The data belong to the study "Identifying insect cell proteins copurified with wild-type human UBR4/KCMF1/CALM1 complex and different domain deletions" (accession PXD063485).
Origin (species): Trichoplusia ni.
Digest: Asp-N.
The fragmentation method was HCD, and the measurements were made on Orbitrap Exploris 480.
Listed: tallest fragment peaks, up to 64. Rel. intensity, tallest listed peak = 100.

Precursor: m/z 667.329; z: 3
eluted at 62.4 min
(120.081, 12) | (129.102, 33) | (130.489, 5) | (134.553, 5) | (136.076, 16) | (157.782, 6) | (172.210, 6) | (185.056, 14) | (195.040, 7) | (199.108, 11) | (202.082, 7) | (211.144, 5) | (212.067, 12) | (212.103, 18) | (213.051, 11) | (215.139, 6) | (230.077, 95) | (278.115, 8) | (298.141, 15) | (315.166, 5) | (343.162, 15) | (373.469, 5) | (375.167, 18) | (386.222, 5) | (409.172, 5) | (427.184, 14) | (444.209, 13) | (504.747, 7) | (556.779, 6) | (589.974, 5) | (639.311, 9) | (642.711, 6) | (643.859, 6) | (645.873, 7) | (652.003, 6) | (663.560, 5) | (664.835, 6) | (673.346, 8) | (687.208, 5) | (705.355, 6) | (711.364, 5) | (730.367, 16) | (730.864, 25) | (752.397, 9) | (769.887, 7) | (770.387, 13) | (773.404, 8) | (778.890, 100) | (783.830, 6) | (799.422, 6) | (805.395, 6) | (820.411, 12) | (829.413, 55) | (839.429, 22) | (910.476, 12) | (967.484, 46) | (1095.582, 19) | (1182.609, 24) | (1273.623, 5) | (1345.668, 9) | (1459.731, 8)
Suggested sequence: DNITPNYSKGASIERSTF, firm, 99%
Modified residues: none
Molecular formula: C86H134N24O31
Calculated monoisotopic mass: 1998.9647 Da
Explained intensity: 76%
Bond coverage: 12 of 17
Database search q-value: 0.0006
Source protein: Eukaryotic translation initiation factor 4 gamma 3 isoform X1 (LOC113495640, A0A7E5VPR5)
Organism: Trichoplusia ni
Observed mass: 1998.965 Da
Peptide ends: one end was not made by the enzyme
What each peak is:
778.89 → y14^2
230.08 → b2
829.41 → y15^2
967.48 → y9
730.86 → y13^2 iso1
1182.61 → y11
839.43 → y7
1095.58 → y10
212.10 → internal PN
375.17 → internal PNY
730.37 → y13^2
136.08 → imm Y
343.16 → b3
427.18 → b4-NH3
444.21 → b4
770.39 → y14-NH3^2
910.48 → y8
820.41 → y15-H2O^2
120.08 → imm F
212.07 → b2-H2O
199.11 → internal TP
213.05 → b2-NH3
1345.67 → y12
752.40 → y6
639.31 → y5
1459.73 → y13
673.35 → y12^2
278.12 → internal NY
769.89 → y14-H2O^2
202.08 → a2
664.84 → y12-NH3^2
215.14 → internal IT
315.17 → a3